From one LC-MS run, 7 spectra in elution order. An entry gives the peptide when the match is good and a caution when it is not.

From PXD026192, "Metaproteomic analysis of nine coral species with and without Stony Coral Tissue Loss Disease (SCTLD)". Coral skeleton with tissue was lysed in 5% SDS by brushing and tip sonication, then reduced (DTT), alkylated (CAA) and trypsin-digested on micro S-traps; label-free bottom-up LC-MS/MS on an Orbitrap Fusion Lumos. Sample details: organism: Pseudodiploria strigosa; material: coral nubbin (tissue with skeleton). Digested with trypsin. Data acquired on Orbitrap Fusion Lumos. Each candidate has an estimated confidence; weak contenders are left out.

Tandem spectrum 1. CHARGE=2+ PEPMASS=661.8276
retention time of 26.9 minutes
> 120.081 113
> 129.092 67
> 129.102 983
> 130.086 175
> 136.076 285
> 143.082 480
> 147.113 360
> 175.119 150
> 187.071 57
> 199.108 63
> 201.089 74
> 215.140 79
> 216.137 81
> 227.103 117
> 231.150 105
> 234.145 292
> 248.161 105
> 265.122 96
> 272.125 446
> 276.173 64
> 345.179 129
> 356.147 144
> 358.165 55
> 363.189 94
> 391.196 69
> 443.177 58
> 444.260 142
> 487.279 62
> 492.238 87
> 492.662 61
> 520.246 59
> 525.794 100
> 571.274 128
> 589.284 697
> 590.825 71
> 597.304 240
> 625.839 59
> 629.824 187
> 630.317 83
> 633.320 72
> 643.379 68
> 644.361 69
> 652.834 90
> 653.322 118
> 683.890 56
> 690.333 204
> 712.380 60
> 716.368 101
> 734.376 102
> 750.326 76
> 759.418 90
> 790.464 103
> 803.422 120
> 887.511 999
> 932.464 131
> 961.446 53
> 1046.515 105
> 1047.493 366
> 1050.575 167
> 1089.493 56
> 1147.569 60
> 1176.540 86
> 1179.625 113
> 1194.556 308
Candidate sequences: no reliable match

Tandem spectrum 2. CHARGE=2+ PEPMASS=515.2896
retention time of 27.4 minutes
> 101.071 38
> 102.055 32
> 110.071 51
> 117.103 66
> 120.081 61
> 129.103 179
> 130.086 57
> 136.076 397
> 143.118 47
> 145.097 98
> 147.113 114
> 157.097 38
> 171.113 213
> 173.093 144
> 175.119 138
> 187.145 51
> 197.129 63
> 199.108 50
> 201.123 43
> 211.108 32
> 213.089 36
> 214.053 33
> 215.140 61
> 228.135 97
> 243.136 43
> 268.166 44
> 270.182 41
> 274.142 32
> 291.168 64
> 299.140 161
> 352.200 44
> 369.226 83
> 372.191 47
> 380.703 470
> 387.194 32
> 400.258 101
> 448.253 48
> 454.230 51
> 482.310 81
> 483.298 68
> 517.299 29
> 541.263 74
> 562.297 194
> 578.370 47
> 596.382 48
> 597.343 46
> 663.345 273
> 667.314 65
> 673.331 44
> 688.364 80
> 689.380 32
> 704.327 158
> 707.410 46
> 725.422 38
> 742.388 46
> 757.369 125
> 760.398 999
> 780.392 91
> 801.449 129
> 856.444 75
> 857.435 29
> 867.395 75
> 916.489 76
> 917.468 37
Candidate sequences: {"VQLGNVEAAK picked at isotope +1": 0.65}
Annotated peaks:
> 101.071 38 (Q immonium)
> 102.055 32 (E immonium)
> 110.071 51 (n/a)
> 117.103 66 (n/a)
> 120.081 61 (n/a)
> 129.103 179 (y1-H2O)
> 130.086 57 (y1-NH3)
> 136.076 397 (n/a)
> 143.118 47 (n/a)
> 145.097 98 (n/a)
> 147.113 114 (y1)
> 157.097 38 (n/a)
> 171.113 213 (n/a)
> 173.093 144 (n/a)
> 175.119 138 (n/a)
> 187.145 51 (n/a)
> 197.129 63 (n/a)
> 199.108 50 (n/a)
> 201.123 43 (y2-NH3)
> 211.108 32 (b2-NH3)
> 213.089 36 (n/a)
> 214.053 33 (n/a)
> 215.140 61 (n/a)
> 228.135 97 (b2)
> 243.136 43 (n/a)
> 268.166 44 (n/a)
> 270.182 41 (n/a)
> 274.142 32 (n/a)
> 291.168 64 (n/a)
> 299.140 161 (n/a)
> 352.200 44 (n/a)
> 369.226 83 (n/a)
> 372.191 47 (n/a)
> 380.703 470 (n/a)
> 387.194 32 (n/a)
> 400.258 101 (n/a)
> 448.253 48 (n/a)
> 454.230 51 (n/a)
> 482.310 81 (n/a)
> 483.298 68 (n/a)
> 517.299 29 (y5)
> 541.263 74 (n/a)
> 562.297 194 (n/a)
> 578.370 47 (n/a)
> 596.382 48 (n/a)
> 597.343 46 (n/a)
> 663.345 273 (n/a)
> 667.314 65 (n/a)
> 673.331 44 (n/a)
> 688.364 80 (y7)
> 689.380 32 (n/a)
> 704.327 158 (n/a)
> 707.410 46 (n/a)
> 725.422 38 (n/a)
> 742.388 46 (n/a)
> 757.369 125 (n/a)
> 760.398 999 (n/a)
> 780.392 91 (n/a)
> 801.449 129 (y8)
> 856.444 75 (n/a)
> 857.435 29 (n/a)
> 867.395 75 (n/a)
> 916.489 76 (n/a)
> 917.468 37 (n/a)

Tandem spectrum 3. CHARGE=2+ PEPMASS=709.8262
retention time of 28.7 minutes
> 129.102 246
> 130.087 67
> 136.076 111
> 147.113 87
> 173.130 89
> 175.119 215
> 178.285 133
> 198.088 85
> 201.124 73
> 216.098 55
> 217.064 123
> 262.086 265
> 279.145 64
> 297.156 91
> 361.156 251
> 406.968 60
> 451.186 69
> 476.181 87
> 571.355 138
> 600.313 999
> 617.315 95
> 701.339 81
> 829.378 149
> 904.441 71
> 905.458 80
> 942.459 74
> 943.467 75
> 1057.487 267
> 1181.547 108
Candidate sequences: {"M(ox)NVDINDPGAAER picked at isotope +1": 0.99}
Explained intensity: 59%
Annotated peaks:
> 129.102 246 (n/a)
> 130.087 67 (n/a)
> 136.076 111 (n/a)
> 147.113 87 (n/a)
> 173.130 89 (n/a)
> 175.119 215 (y1)
> 178.285 133 (n/a)
> 198.088 85 (b2-CH4SO)
> 201.124 73 (n/a)
> 216.098 55 (n/a)
> 217.064 123 (n/a)
> 262.086 265 (b2)
> 279.145 64 (n/a)
> 297.156 91 (b3-CH4SO)
> 361.156 251 (b3)
> 406.968 60 (n/a)
> 451.186 69 (n/a)
> 476.181 87 (b4)
> 571.355 138 (n/a)
> 600.313 999 (y6)
> 617.315 95 (n/a)
> 701.339 81 (n/a)
> 829.378 149 (y8)
> 904.441 71 (n/a)
> 905.458 80 (n/a)
> 942.459 74 (y9)
> 943.467 75 (y9 isotope)
> 1057.487 267 (y10)
> 1181.547 108 (n/a)

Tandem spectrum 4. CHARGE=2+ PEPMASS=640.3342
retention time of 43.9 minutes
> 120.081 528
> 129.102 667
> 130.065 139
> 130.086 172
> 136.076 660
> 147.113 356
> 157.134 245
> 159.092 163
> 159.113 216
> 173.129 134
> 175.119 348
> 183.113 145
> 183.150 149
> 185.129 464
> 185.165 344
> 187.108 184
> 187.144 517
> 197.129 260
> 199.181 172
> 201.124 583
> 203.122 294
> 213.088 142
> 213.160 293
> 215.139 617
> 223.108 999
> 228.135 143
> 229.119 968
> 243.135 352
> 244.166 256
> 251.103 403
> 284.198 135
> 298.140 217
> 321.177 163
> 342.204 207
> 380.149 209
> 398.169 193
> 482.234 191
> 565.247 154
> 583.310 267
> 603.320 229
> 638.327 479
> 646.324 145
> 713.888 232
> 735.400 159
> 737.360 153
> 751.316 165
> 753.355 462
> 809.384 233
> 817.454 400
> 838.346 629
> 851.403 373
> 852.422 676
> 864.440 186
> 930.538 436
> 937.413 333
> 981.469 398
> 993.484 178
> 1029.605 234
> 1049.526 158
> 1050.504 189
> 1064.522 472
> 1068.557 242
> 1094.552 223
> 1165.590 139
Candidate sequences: {"LALEVDGVYGSR picked at isotope +1": 0.90}
Explained intensity: 22%
Annotated peaks:
> 120.081 528 (n/a)
> 129.102 667 (n/a)
> 130.065 139 (n/a)
> 130.086 172 (n/a)
> 136.076 660 (Y immonium)
> 147.113 356 (n/a)
> 157.134 245 (a2)
> 159.092 163 (n/a)
> 159.113 216 (n/a)
> 173.129 134 (n/a)
> 175.119 348 (y1)
> 183.113 145 (n/a)
> 183.150 149 (n/a)
> 185.129 464 (b2)
> 185.165 344 (n/a)
> 187.108 184 (n/a)
> 187.144 517 (n/a)
> 197.129 260 (n/a)
> 199.181 172 (n/a)
> 201.124 583 (n/a)
> 203.122 294 (n/a)
> 213.088 142 (n/a)
> 213.160 293 (n/a)
> 215.139 617 (n/a)
> 223.108 999 (n/a)
> 228.135 143 (n/a)
> 229.119 968 (n/a)
> 243.135 352 (n/a)
> 244.166 256 (n/a)
> 251.103 403 (n/a)
> 284.198 135 (n/a)
> 298.140 217 (n/a)
> 321.177 163 (n/a)
> 342.204 207 (LEV internal)
> 380.149 209 (n/a)
> 398.169 193 (n/a)
> 482.234 191 (y4)
> 565.247 154 (n/a)
> 583.310 267 (n/a)
> 603.320 229 (n/a)
> 638.327 479 (y6)
> 646.324 145 (n/a)
> 713.888 232 (n/a)
> 735.400 159 (n/a)
> 737.360 153 (n/a)
> 751.316 165 (n/a)
> 753.355 462 (y7)
> 809.384 233 (n/a)
> 817.454 400 (n/a)
> 838.346 629 (n/a)
> 851.403 373 (n/a)
> 852.422 676 (y8)
> 864.440 186 (n/a)
> 930.538 436 (n/a)
> 937.413 333 (n/a)
> 981.469 398 (y9)
> 993.484 178 (n/a)
> 1029.605 234 (n/a)
> 1049.526 158 (n/a)
> 1050.504 189 (n/a)
> 1064.522 472 (n/a)
> 1068.557 242 (n/a)
> 1094.552 223 (y10)
> 1165.590 139 (y11)

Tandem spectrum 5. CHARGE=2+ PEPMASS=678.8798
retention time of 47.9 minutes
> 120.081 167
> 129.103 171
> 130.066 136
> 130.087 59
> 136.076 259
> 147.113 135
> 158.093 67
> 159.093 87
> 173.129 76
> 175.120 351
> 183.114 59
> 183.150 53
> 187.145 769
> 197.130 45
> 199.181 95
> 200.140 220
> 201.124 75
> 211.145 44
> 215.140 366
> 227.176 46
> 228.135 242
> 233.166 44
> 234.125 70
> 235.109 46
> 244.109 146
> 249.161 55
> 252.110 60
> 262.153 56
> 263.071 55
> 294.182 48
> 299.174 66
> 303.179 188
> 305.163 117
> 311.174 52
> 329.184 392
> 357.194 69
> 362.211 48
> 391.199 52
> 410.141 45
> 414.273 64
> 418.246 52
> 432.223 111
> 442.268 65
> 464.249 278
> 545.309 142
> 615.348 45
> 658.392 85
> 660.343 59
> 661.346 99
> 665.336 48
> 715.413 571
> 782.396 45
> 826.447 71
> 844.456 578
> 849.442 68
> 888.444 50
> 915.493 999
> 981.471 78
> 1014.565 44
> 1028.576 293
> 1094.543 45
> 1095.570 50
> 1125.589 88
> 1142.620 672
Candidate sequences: {"TINLAEGLIEQR": 0.99}
Mass error: +3.1 ppm; Explained intensity: 68%
Annotated peaks:
> 120.081 167 (n/a)
> 129.103 171 (n/a)
> 130.066 136 (n/a)
> 130.087 59 (n/a)
> 136.076 259 (n/a)
> 147.113 135 (n/a)
> 158.093 67 (y1-NH3)
> 159.093 87 (n/a)
> 173.129 76 (n/a)
> 175.120 351 (y1)
> 183.114 59 (n/a)
> 183.150 53 (n/a)
> 187.145 769 (a2)
> 197.130 45 (b2-H2O)
> 199.181 95 (LI-CO internal)
> 200.140 220 (IN-CO internal)
> 201.124 75 (n/a)
> 211.145 44 (n/a)
> 215.140 366 (b2)
> 227.176 46 (LI internal)
> 228.135 242 (IN internal)
> 233.166 44 (n/a)
> 234.125 70 (n/a)
> 235.109 46 (n/a)
> 244.109 146 (n/a)
> 249.161 55 (n/a)
> 252.110 60 (n/a)
> 262.153 56 (n/a)
> 263.071 55 (n/a)
> 294.182 48 (n/a)
> 299.174 66 (NLA internal)
> 303.179 188 (y2)
> 305.163 117 (n/a)
> 311.174 52 (b3-H2O)
> 329.184 392 (b3)
> 357.194 69 (n/a)
> 362.211 48 (n/a)
> 391.199 52 (n/a)
> 410.141 45 (n/a)
> 414.273 64 (a4)
> 418.246 52 (n/a)
> 432.223 111 (y3)
> 442.268 65 (b4)
> 464.249 278 (n/a)
> 545.309 142 (y4)
> 615.348 45 (n/a)
> 658.392 85 (y5)
> 660.343 59 (n/a)
> 661.346 99 (n/a)
> 665.336 48 (n/a)
> 715.413 571 (y6)
> 782.396 45 (n/a)
> 826.447 71 (y7-H2O)
> 844.456 578 (y7)
> 849.442 68 (n/a)
> 888.444 50 (n/a)
> 915.493 999 (y8)
> 981.471 78 (n/a)
> 1014.565 44 (n/a)
> 1028.576 293 (y9)
> 1094.543 45 (n/a)
> 1095.570 50 (n/a)
> 1125.589 88 (y10-NH3)
> 1142.620 672 (y10)

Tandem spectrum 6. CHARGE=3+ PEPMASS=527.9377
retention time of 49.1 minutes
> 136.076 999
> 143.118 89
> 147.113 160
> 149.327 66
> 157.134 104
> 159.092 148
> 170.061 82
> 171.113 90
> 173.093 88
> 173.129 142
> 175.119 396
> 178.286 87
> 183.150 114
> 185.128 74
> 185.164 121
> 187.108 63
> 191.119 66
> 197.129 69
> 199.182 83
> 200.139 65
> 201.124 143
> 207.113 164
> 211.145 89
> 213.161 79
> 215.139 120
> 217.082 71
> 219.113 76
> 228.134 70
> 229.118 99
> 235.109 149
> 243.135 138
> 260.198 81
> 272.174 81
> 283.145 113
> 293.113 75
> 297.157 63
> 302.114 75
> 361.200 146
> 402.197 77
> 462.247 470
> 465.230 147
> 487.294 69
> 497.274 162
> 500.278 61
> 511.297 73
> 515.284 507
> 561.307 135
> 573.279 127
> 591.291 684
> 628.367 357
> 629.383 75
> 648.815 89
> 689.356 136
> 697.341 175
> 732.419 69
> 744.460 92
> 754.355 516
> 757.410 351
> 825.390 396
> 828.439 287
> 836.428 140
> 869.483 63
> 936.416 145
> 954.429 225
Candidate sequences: no confident match

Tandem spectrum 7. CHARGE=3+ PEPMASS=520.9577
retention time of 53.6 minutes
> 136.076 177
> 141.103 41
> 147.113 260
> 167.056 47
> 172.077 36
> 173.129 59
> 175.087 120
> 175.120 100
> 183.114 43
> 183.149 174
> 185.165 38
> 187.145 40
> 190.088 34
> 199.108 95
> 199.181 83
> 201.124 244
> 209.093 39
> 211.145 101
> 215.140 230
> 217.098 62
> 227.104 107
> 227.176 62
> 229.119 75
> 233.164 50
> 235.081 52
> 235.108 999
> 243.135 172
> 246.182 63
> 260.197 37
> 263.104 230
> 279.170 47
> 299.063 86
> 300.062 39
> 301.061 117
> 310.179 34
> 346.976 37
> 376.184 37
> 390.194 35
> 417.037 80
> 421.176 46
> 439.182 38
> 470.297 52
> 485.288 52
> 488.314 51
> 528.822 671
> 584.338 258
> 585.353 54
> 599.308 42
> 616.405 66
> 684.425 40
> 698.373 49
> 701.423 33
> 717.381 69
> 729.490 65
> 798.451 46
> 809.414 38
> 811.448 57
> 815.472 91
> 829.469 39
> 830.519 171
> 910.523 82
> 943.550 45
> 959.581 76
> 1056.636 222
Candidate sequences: no reliable match